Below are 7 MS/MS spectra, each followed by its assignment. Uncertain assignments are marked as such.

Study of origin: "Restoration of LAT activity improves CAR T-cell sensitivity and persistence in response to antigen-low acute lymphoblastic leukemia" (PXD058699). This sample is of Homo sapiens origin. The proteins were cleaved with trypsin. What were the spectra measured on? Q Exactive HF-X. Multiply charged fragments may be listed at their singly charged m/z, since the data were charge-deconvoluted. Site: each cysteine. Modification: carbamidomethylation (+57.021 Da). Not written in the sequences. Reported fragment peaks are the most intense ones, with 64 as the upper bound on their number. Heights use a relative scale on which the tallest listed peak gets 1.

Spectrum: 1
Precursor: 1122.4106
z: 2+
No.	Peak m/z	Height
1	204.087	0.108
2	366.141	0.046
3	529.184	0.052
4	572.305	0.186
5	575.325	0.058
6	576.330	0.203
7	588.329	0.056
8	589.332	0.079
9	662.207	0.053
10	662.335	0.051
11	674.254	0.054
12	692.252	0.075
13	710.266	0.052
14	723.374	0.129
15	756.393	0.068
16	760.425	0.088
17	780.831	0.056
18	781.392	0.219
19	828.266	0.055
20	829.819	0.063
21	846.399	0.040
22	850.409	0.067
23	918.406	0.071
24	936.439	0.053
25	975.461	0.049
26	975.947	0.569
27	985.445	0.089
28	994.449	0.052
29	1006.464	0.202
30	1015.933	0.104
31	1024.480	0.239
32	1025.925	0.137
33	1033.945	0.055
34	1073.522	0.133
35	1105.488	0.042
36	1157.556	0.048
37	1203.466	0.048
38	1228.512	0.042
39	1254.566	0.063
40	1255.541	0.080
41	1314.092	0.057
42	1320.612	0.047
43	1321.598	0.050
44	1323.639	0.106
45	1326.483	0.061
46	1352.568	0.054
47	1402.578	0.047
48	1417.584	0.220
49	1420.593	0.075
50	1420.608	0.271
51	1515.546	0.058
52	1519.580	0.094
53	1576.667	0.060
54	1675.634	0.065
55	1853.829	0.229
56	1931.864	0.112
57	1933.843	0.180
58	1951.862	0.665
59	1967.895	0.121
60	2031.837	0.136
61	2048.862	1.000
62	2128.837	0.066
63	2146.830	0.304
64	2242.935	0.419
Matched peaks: [(1417.58, "y14-H3PO4"), (572.31, "y6"), (756.39, "y8"), (1515.55, "y14"), (710.27, "b7-H2O")]
Shortlist: {"STDSSSYPS[+79.9663]PCAS[+79.9663]PSPPSSGK via the M+1 peak": 0.35, "STDSSSYPSPCAS[+79.9663]PS[+79.9663]PPSSGK via the M+1 peak": 0.10, "S[+79.9663]TDSSSYPSPCAS[+79.9663]PSPPSSGK via the M+1 peak": 0.10, "another sequence or form": 0.45}

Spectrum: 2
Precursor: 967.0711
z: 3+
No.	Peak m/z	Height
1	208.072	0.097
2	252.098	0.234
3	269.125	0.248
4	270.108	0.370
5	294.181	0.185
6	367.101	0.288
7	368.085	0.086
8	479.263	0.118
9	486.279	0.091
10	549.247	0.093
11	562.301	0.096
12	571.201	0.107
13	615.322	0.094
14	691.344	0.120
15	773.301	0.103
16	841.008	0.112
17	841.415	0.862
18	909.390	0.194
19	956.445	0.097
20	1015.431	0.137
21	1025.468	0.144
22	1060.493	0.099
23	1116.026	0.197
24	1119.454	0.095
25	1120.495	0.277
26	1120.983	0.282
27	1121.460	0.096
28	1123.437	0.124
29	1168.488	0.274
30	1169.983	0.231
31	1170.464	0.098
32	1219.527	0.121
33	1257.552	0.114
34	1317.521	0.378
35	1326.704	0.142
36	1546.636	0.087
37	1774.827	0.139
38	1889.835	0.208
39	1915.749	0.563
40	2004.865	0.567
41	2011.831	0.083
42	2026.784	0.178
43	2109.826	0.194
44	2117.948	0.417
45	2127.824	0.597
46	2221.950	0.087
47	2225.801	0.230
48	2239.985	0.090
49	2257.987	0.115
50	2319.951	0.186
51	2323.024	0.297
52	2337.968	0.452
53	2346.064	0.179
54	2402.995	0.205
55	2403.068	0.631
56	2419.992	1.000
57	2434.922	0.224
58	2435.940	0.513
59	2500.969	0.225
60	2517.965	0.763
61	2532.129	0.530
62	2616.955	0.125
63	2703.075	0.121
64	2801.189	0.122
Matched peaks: [(2403.07, "y21"), (2004.87, "y17"), (2532.13, "y22"), (2117.95, "y18"), (270.11, "b3-H3PO4"), (1889.84, "y16"), (1116.03, "y19 2+"), (2346.06, "y20"), (1774.83, "y15"), (1257.55, "y22-H2O 2+"), (571.20, "b6-H3PO4"), (368.09, "b3")]
Shortlist: {"S[+79.9663]AEEGDLLDDDDNEDRGDDQLELIK": 0.90}

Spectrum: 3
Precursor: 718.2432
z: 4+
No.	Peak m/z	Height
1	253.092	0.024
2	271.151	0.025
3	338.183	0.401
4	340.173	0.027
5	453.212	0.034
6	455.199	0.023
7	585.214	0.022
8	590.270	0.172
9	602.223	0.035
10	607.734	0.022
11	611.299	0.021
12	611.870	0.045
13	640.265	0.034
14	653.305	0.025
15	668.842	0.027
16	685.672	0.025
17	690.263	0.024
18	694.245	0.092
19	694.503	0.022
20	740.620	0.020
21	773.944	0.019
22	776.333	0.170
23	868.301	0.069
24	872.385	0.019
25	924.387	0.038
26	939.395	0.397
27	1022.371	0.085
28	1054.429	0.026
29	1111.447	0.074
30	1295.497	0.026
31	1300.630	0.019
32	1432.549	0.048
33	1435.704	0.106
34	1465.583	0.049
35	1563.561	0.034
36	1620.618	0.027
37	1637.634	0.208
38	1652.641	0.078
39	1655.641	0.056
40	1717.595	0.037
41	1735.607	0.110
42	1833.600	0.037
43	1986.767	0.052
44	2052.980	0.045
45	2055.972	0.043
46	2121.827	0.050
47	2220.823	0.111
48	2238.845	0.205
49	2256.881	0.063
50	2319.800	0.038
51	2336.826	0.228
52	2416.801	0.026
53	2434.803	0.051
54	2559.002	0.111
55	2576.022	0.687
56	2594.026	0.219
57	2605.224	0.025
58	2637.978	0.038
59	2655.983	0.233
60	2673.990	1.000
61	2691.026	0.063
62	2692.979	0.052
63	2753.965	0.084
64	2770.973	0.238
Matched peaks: [(338.18, "y2"), (939.40, "y7"), (590.27, "y4"), (776.33, "y6"), (1022.37, "b8-H3PO4"), (1652.64, "y14-H3PO4"), (1111.45, "y9"), (2434.80, "b20-H3PO4"), (1432.55, "y12-H3PO4"), (2319.80, "b19-H3PO4"), (1833.60, "b15-H3PO4"), (453.21, "y3"), (340.17, "b3-H3PO4"), (1295.50, "y11-H3PO4"), (1054.43, "y8"), (271.15, "b2"), (690.26, "b11-H3PO4 2+"), (455.20, "b4-H3PO4"), (611.30, "b5-H3PO4")]
Shortlist: {"RNS[+79.9663]DRS[+79.9663]EDGYHS[+79.9663]DGDYGEHDYR": 0.95}

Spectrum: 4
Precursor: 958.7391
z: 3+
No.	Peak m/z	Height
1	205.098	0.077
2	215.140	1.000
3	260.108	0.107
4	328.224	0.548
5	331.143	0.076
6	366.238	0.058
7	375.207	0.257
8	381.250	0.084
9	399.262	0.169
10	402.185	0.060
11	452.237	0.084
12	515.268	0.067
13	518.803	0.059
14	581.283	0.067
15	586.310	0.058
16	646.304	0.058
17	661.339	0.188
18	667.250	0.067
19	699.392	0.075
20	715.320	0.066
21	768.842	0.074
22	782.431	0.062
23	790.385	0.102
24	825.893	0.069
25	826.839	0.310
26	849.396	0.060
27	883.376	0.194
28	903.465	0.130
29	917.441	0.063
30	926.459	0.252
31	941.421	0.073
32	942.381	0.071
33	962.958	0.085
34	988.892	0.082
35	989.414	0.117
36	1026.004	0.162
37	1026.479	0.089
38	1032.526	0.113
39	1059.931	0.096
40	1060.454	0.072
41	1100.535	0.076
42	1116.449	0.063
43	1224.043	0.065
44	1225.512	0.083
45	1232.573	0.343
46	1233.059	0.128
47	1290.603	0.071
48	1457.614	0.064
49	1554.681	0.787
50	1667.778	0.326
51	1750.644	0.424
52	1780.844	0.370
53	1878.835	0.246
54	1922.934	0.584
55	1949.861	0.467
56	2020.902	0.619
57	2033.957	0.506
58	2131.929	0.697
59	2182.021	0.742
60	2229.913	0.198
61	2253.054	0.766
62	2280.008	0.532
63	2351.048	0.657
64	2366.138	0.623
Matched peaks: [(215.14, "b2"), (328.22, "b3"), (1750.64, "y14-H3PO4"), (661.34, "y5"), (399.26, "b4"), (903.47, "y7"), (1032.53, "y8"), (790.39, "y6"), (1059.93, "y18-H3PO4 2+"), (381.25, "b4-H2O"), (452.24, "y7 2+"), (988.89, "y16-H3PO4 2+"), (331.14, "AMQ internal"), (1290.60, "y10"), (581.28, "y9 2+"), (1457.61, "y11"), (782.43, "b8-H2O"), (402.19, "AMQA internal")]
Shortlist: {"TLLAMQAALLGS[+79.9663]S[+79.9663]S[+79.9663]EEELESENRR": 0.95}

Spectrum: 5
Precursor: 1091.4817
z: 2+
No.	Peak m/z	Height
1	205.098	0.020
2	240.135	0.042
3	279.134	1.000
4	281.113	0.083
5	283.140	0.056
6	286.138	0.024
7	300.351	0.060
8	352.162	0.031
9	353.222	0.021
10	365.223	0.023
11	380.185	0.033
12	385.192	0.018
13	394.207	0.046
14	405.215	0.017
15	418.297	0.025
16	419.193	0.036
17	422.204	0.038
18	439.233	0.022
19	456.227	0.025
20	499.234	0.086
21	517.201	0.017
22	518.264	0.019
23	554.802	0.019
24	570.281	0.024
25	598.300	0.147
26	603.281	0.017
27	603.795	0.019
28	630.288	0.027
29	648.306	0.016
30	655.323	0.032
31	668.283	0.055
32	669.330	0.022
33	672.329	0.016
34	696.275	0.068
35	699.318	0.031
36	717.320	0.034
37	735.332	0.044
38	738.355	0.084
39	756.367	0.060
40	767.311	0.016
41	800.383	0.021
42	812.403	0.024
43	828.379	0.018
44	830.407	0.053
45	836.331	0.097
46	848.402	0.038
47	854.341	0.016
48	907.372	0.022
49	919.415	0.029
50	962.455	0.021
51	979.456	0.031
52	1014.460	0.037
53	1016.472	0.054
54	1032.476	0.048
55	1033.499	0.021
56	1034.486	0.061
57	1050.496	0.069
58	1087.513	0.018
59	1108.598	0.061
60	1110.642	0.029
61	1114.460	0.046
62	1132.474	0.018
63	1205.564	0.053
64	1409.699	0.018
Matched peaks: [(279.13, "y2"), (1050.50, "b11"), (696.28, "PANS[+79.9663]FV internal"), (1034.49, "y10-H3PO4"), (283.14, "PAN internal"), (830.41, "b9-H2O"), (1032.48, "b11-H2O"), (1114.46, "y10-H2O"), (735.33, "b8"), (240.14, "APA internal"), (419.19, "y4-H2O"), (717.32, "b8-H2O"), (380.19, "y3"), (979.46, "b10"), (630.29, "b7-H2O"), (286.14, "b3"), (205.10, "FG internal"), (518.26, "y5-H2O"), (1132.47, "y10"), (405.22, "FVGT internal"), (648.31, "b7")]
Shortlist: {"LGDFGSASIMAPANS[+79.9663]FVGTPY": 0.55, "LGDFGSASIMAPANSFVGT[+79.9663]PY": 0.30}

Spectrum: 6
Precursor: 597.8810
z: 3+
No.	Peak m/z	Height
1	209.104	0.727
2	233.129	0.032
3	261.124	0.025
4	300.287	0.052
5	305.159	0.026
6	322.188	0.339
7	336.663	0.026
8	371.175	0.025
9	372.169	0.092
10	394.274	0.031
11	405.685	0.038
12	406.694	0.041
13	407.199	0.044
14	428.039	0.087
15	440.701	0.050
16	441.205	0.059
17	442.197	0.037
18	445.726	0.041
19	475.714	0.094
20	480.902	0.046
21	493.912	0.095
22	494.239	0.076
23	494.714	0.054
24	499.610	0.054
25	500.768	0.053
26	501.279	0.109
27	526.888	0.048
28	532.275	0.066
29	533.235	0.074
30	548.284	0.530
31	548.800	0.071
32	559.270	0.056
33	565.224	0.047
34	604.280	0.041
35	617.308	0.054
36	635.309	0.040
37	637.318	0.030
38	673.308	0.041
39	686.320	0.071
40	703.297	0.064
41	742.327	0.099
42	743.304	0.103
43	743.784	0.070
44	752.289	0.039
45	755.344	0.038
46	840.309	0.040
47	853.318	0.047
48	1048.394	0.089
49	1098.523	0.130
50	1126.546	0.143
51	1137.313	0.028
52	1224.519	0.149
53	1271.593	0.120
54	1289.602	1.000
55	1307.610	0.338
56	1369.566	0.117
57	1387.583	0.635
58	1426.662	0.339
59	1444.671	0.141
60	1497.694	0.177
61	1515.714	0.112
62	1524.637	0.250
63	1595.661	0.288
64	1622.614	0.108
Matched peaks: [(209.10, "b2"), (548.28, "y4"), (322.19, "y2"), (1622.61, "y12-H3PO4"), (372.17, "b3"), (617.31, "y5-H3PO4"), (565.22, "precursor-H3PO4 3+"), (406.69, "b7-H3PO4 2+"), (305.16, "y2-NH3")]
Shortlist: {"AHYS[+79.9663]RQSS[+79.9663]S[+79.9663]PEFR": 0.55, "AHYSRQS[+79.9663]S[+79.9663]S[+79.9663]PEFR": 0.35}

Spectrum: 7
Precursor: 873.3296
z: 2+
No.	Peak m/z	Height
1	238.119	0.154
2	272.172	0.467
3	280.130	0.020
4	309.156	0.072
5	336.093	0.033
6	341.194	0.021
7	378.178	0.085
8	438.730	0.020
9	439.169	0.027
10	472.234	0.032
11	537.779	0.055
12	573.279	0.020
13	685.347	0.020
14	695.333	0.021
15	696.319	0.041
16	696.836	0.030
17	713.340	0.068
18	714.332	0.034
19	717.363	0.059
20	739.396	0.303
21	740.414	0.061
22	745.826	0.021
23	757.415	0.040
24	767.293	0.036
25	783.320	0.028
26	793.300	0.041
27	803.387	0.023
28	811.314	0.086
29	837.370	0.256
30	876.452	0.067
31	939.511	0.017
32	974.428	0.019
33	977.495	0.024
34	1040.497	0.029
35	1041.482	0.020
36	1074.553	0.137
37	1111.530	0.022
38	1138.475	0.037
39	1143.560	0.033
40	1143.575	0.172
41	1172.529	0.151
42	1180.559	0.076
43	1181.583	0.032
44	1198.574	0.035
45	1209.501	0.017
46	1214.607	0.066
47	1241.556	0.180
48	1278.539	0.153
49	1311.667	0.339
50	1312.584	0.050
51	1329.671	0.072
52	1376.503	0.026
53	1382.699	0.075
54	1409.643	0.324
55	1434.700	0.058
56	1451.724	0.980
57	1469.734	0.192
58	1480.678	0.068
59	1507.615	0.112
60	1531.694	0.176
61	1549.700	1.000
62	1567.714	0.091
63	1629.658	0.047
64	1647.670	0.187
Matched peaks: [(272.17, "y2"), (1409.64, "y13-H3PO4"), (739.40, "y7-H3PO4"), (837.37, "y7"), (1241.56, "y11-H3PO4"), (238.12, "b3-H3PO4"), (1172.53, "y10"), (1074.55, "y10-H3PO4"), (1507.62, "y13"), (811.31, "b8-H3PO4"), (309.16, "b4-H3PO4"), (1480.68, "y14-H3PO4"), (876.45, "y8-H3PO4"), (537.78, "y10-H3PO4 2+"), (1312.58, "y12-H3PO4"), (336.09, "b3"), (472.23, "y4-H3PO4"), (439.17, "y3"), (1376.50, "b13-H3PO4"), (977.50, "y9-H3PO4"), (341.19, "y3-H3PO4"), (438.73, "y8-H3PO4 2+"), (974.43, "y8")]
Shortlist: {"S[+79.9663]APAS[+79.9663]PTHPGLMS[+79.9663]PR": 0.99}